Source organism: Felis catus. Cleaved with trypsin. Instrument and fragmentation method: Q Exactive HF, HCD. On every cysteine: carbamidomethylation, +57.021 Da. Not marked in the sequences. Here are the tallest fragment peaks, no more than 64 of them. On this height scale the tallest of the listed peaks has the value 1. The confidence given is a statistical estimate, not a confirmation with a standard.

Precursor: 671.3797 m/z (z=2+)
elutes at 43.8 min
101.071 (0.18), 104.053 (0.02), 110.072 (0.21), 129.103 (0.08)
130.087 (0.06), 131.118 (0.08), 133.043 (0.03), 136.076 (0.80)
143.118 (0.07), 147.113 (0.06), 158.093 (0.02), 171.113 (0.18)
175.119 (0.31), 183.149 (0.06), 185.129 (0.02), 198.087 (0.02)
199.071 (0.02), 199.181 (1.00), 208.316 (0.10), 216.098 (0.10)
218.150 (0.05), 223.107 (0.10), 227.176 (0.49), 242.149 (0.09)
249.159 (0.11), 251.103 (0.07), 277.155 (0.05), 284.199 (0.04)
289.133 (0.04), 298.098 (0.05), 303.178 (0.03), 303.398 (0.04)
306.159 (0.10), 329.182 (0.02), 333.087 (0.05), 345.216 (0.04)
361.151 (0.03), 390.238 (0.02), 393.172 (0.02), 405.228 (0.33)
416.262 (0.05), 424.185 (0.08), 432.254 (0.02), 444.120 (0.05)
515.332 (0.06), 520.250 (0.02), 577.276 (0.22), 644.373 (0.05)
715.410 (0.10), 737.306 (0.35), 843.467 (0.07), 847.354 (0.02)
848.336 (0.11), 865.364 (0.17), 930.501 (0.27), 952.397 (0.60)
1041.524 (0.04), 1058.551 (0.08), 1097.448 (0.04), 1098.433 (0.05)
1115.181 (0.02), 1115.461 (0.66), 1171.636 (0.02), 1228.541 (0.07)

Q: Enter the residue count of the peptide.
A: Peptide length = 12 residues.

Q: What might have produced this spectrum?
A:
- VALQSQAEVLQR (prob. 0.99)

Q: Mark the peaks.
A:
- imm Q, 101.071
- a2, 143.118
- y1-NH3, 158.093
- b2, 171.113
- y1, 175.119
- b3, 284.199
- y2, 303.178
- y3, 416.262
- y4, 515.332
- y5, 644.373
- y6, 715.410
- y7, 843.467
- y8, 930.501
- y9-NH3, 1041.524
- y9, 1058.551
- y10, 1171.636
Likely also present: ILYSQCGDVMR (2+), giving b2 227.176, y2 306.159, b3 390.238, y3 405.228, y5 577.276, y6 737.306, y7 865.364, y8 952.397, y9 1115.461, y10 1228.541